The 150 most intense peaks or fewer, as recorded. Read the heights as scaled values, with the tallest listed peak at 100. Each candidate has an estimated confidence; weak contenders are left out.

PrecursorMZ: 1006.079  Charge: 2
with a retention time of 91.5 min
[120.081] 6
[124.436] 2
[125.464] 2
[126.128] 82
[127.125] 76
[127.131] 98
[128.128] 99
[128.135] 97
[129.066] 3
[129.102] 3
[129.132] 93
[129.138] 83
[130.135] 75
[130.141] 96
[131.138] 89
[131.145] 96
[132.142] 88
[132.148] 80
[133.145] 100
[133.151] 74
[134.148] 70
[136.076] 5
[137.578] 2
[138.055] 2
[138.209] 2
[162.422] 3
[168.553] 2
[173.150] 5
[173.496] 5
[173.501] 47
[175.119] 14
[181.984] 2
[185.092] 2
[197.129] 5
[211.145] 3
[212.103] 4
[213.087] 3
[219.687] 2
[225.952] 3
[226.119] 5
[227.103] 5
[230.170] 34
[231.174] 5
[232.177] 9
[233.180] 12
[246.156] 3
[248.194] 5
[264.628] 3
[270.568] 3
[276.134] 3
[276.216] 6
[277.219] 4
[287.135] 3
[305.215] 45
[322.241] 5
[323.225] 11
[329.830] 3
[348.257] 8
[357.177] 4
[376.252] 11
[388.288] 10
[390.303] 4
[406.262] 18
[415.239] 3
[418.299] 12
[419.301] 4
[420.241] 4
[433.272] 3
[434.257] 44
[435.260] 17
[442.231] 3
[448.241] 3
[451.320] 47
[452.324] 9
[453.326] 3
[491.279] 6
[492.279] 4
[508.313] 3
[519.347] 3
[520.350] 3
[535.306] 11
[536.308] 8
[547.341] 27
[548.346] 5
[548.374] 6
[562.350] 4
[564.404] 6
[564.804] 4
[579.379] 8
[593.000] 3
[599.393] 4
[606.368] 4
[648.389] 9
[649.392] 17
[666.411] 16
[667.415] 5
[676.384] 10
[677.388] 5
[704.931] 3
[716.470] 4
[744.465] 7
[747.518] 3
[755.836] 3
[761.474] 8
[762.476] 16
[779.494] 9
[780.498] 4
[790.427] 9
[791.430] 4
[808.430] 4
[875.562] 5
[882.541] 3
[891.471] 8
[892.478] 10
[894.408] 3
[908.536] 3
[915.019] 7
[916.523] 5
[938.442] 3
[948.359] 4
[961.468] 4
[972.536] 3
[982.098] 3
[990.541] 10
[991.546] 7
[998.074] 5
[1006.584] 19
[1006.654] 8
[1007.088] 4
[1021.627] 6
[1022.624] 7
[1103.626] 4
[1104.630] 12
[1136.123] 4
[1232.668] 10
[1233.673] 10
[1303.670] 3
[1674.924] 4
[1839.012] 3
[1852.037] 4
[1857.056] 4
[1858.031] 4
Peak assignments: 451.32 -> y1, 579.38 -> y2, 666.41 -> y3, 779.49 -> y4, 908.54 -> y5, 1021.63 -> y6, 434.26 -> b1, 547.34 -> b2, 676.38 -> b3, 790.43 -> b4, 891.47 -> b5, 990.54 -> b6, 1103.63 -> b7, 1232.67 -> b8, 562.35 -> y2-17, 972.54 -> b6-18, 406.26 -> a1, 519.35 -> a2, 648.39 -> a3, 357.18 -> int. LEN, 305.22 -> intact tag, 126.13 -> reporter, 127.13 -> reporter, 127.13 -> reporter, 128.13 -> reporter, 128.14 -> reporter, 129.13 -> reporter, 129.14 -> reporter, 130.14 -> reporter, 130.14 -> reporter, 131.14 -> reporter, 131.15 -> reporter, 132.14 -> reporter, 132.15 -> reporter, 133.15 -> reporter, 133.15 -> reporter, 134.15 -> reporter, 435.26 -> b1 13C, 452.32 -> y1 13C, 453.33 -> y1 13C2, 548.35 -> b2 13C, 667.42 -> y3 13C, 677.39 -> b3 13C, 780.50 -> y4 13C, 791.43 -> b4 13C, 991.55 -> b6 13C, 1022.62 -> y6 13C, 1233.67 -> b8 13C
Possible peptides:
1) (+304.21)-ELENTVLELSQK(+304.21): confident, 99%
PTMs: a TMTpro tag on the N-terminus and a TMTpro tag on K12 | Chemical formula: C76[13C]14H153N17[15N]4O29 | Calculated monoisotopic mass: 2010.1494 Da | Intensity explained: 76% | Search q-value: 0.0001 | Neutral mass: 2010.143 Da | Residues the ladder does not order: none

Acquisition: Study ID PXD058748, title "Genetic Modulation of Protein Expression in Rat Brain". This one is from Rattus norvegicus. Sample conditions: material: whole brain. For digestion, trypsin was used. The measurements used Orbitrap Fusion as the mass spectrometer and HCD for fragmentation.